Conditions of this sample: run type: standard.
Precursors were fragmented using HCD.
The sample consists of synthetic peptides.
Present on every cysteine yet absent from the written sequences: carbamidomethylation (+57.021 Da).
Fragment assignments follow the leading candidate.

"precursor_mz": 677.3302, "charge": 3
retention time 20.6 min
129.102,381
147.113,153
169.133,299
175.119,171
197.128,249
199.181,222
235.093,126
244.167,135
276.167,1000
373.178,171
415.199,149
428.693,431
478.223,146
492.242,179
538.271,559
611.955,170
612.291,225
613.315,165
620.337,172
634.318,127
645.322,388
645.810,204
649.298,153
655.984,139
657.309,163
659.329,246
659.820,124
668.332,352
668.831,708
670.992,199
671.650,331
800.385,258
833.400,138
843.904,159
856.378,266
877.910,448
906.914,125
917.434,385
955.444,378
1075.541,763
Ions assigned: 175.119 (y1); 276.167 (y2); 492.242 (y4); 620.337 (y5); 1075.541 (y9); 538.271 (y9²⁺); 800.385 (y13²⁺); 843.904 (y14²⁺); 917.434 (y15²⁺); 611.955 (y15³⁺); 197.128 (b2); 856.378 (b7); 428.693 (b7²⁺); 955.444 (b8); 478.223 (b8²⁺); 877.910 (b15²⁺); 373.178 (y3-H2O); 169.133 (a2); 671.650 (p-NH3³⁺); 612.291 (y15³⁺ isotope)
Peptide: PVFSHCQVPETQKTDTR
ID confidence: 0.99
Other candidates: -
Mods: only the fixed ones; Share of listed intensity explained: 61%; Backbone bonds with an ion: 9 of 16; Observed mass: 2028.969 Da